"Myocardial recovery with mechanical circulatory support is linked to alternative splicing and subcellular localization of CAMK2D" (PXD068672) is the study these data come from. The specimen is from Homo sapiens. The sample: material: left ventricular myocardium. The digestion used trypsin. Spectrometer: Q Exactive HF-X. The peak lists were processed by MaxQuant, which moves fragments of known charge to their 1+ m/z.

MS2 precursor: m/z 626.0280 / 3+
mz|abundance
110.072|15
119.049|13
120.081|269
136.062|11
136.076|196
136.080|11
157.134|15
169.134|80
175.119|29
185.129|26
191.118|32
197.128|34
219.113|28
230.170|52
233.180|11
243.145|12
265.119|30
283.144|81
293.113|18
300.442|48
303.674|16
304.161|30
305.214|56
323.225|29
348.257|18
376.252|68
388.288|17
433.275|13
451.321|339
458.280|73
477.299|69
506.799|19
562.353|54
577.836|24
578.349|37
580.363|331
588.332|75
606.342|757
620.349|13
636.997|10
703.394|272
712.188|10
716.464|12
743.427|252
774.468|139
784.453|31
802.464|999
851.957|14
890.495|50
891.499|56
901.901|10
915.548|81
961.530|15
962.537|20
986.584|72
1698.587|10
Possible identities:
1. [TMTpro]-ATEPVIAFYEK[TMTpro], very high, 99%
PTMs: a TMTpro tag on the N-terminus and a TMTpro tag on K11
Precursor mass error: -0.9 ppm
Share of listed intensity explained: 88%
Neutral mass: 1875.062 Da
Order taken from the database: none
Ions assigned: 120.08: F immonium | 136.08: Y immonium | 157.13: internal IA-CO | 169.13: internal PV-CO | 185.13: internal IA | 191.12: internal AF-CO | 197.13: internal PV | 219.11: internal AF | 265.12: internal YE-CO | 293.11: internal YE | 305.21: whole tag | 348.26: a1 | 376.25: b1 | 451.32: y1 | 477.30: b2 | 562.35: y2-H2O | 578.35: a3 | 580.36: y2 | 588.33: b3-H2O | 606.34: b3 | 620.35: prec-NH3+++ | 703.39: b4 | 743.43: y3 | 774.47: a5 | 784.45: b5-H2O | 802.46: b5 | 890.50: y4 | 891.50: y4 isotope | 915.55: b6 | 961.53: y5 | 986.58: b7